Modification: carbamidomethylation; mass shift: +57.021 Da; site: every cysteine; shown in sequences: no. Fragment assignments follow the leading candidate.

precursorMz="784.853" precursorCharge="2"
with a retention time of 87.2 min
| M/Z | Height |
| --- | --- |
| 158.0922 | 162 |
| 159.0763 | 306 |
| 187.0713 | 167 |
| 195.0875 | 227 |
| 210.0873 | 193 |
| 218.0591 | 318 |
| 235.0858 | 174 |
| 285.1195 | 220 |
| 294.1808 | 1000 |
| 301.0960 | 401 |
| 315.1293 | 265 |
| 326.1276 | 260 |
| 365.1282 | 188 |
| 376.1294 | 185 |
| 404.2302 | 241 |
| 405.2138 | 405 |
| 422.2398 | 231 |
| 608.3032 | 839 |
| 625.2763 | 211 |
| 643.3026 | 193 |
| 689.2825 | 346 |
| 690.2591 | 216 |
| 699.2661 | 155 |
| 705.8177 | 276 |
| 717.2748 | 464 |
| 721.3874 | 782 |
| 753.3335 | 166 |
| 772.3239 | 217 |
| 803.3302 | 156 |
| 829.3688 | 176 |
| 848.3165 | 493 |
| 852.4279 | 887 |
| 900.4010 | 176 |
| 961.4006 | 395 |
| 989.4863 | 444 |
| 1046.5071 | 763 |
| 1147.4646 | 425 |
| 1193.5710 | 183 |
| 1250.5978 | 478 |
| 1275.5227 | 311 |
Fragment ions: b2 159.0763 | internal GE 187.0713 | internal GH 195.0875 | internal CG 218.0591 | y2 294.1808 | b3-H2O 301.0960 | internal GEQ 315.1293 | internal GHM 326.1276 | internal CGF 365.1282 | b4 376.1294 | y3-H2O 404.2302 | y3-NH3 405.2138 | y3 422.2398 | y5 608.3032 | a7 689.2825 | b7-H2O 699.2661 | y12(2+) 705.8177 | b7 717.2748 | y6 721.3874 | b8 848.3165 | y7 852.4279 | b9 961.4006 | y8 989.4863 | y9 1046.5071 | b11 1147.4646 | y10 1193.5710 | y11 1250.5978 | b12 1275.5227
Best hit: GTCGFGHMLGEQFK (high)
Modifications: only the fixed ones | Molecular formula: C68H101N19O20S2 | Monoisotopic mass: 1567.6912 Da | Cleavages seen: 10 of 13 | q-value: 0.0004 | Protein match: Extra-cytoplasmic Solute Receptor protein (bug, Q1LR19) | Taxon: Cupriavidus metallidurans | Termini: one end was not made by the enzyme | Residues whose order the peaks leave open: G1-T2, G10-E11, F13-K14

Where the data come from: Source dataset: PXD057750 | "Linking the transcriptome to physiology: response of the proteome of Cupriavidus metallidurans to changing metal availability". Taxon: Cupriavidus metallidurans CH34. The sample: medium: Tris-buffered mineral salt medium with sodium gluconate. Digestion enzyme: trypsin. Which instrument and fragmentation? Orbitrap Exploris 480 and HCD.